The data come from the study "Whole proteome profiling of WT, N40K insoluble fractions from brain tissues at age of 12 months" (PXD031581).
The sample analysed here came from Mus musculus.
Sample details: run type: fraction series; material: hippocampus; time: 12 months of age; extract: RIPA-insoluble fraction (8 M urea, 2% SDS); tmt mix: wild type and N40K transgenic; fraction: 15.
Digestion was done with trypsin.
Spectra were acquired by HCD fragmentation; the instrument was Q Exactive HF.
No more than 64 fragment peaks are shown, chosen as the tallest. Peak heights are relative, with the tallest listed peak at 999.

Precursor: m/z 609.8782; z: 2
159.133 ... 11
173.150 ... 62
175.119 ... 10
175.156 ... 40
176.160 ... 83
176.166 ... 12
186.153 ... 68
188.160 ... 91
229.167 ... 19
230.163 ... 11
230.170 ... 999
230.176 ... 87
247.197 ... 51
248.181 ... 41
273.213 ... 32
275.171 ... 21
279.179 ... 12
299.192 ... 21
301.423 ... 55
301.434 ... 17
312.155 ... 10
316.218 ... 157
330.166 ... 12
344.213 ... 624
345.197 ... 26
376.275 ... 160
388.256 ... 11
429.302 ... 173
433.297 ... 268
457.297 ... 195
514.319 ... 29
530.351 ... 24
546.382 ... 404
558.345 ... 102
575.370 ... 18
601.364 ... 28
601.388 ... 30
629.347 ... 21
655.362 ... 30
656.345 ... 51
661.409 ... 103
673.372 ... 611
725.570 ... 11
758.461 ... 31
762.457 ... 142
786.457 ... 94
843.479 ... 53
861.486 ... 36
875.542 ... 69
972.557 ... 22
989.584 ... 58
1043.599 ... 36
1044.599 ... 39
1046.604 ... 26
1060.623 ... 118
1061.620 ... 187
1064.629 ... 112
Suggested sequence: [+229.1629]-NLTDLGK[+229.1629] - near certain, 99%
Theoretical neutral mass: 1217.7385 Da
Cleavages seen: 6 of 6
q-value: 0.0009
Annotation: intact tag (230.170) | int LTD-H2O (312.155) | a(1)+ (316.218) | int LTD (330.166) | b(1)+ (344.213) | y(1)+ (376.275) | a(2)+ (429.302) | y(2)+ (433.297) | b(2)+ (457.297) | a(3)+ (530.351) | y(3)+ (546.382) | b(3)+ (558.345) | precursor-NH3++ (601.364) | b(4)-H2O+ (655.362) | b(4)-NH3+ (656.345) | y(4)+ (661.409) | b(4)+ (673.372) | a(5)+ (758.461) | y(5)+ (762.457) | b(5)+ (786.457) | b(6)+ (843.479) | y(6)+ (875.542)